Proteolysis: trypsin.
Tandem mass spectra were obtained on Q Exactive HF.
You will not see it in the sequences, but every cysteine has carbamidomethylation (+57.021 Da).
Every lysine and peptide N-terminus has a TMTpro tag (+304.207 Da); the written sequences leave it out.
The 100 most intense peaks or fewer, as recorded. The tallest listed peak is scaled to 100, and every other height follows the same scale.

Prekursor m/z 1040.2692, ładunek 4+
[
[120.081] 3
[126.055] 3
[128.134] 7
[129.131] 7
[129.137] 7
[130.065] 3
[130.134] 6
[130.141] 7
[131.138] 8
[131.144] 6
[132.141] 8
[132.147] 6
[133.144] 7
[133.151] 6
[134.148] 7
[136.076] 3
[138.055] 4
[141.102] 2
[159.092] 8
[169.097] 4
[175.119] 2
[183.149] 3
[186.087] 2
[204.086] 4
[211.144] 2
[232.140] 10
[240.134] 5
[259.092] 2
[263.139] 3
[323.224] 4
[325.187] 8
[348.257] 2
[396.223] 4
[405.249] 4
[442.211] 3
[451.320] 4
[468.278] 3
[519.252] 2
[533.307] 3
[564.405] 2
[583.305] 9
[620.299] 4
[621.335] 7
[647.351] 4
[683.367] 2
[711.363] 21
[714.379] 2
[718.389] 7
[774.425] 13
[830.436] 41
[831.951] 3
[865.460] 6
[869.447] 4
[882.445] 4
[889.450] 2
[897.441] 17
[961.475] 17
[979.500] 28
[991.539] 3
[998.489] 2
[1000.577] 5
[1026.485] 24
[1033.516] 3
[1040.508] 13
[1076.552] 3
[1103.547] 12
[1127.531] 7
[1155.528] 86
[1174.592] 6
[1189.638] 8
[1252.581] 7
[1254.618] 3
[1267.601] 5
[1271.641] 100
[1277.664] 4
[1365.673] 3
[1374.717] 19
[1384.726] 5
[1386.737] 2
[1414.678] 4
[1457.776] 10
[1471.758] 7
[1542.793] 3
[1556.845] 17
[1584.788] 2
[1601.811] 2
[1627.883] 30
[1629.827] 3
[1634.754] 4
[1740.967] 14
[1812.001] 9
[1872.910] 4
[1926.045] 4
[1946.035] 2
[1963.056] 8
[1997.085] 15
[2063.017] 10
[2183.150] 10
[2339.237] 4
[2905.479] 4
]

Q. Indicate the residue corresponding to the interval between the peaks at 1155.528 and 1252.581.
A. The two peaks differ by 97.053; this matches proline (P), residue mass 97.053.

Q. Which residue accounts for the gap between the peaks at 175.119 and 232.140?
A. Peak-to-peak difference 57.021; matches glycine (G), residue mass 57.021.

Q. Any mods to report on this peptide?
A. No, none to report.

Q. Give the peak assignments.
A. [(175.119, "y1+"), (232.140, "y2+"), (519.252, "y5+"), (620.299, "y6+"), (830.436, "y8+"), (961.475, "y9+"), (1103.547, "y11+"), (1174.592, "y12+"), (1271.641, "y13+"), (1384.726, "y14+"), (1471.758, "y15+"), (1542.793, "y16+"), (1629.827, "y17+"), (468.278, "b1+"), (583.305, "b2+"), (711.363, "b3+"), (897.441, "b4+"), (1026.485, "b5+"), (1155.528, "b6+"), (1252.581, "b7+"), (1872.910, "b14+"), (1254.618, "y13-NH3+"), (683.367, "a3+"), (869.447, "a4+"), (998.489, "a5+"), (1127.531, "a6+"), (141.102, "internal-PA-CO"), (169.097, "internal-PA"), (183.149, "internal-PL-CO"), (186.087, "internal-AN"), (211.144, "internal-PL"), (240.134, "internal-PAA"), (259.092, "internal-EE"), (325.187, "internal-NPL"), (396.223, "internal-PLNA"), (405.249, "internal-PPPL"), (442.211, "internal-PAAAM"), (533.307, "internal-PPPLGA"), (120.081, "imm(F)"), (136.076, "imm(Y)"), (159.092, "imm(W)"), (128.134, "reporter"), (129.131, "reporter"), (129.137, "reporter"), (130.134, "reporter"), (130.141, "reporter"), (131.138, "reporter"), (131.144, "reporter"), (132.141, "reporter"), (132.147, "reporter"), (133.144, "reporter"), (133.151, "reporter"), (134.148, "reporter")]

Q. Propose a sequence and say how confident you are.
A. YDQWEEPPPLGANAFNPLNASASLPAAAMPITTADGR
Match confidence: 99%
Could also be: n/a
Further peaks fit a co-eluting peptide: FDKEEEAVAIANAADVGLAGYFYSQDPAQIWR, charge 4, m/z 1039.04; its peaks: b6+ 1386.737, b7+ 1457.776, b8+ 1556.845, b9+ 1627.883, b10+ 1740.967, b11+ 1812.001, b12+ 1926.045, b13+ 1997.085, b15+ 2183.150, b17+ 2339.237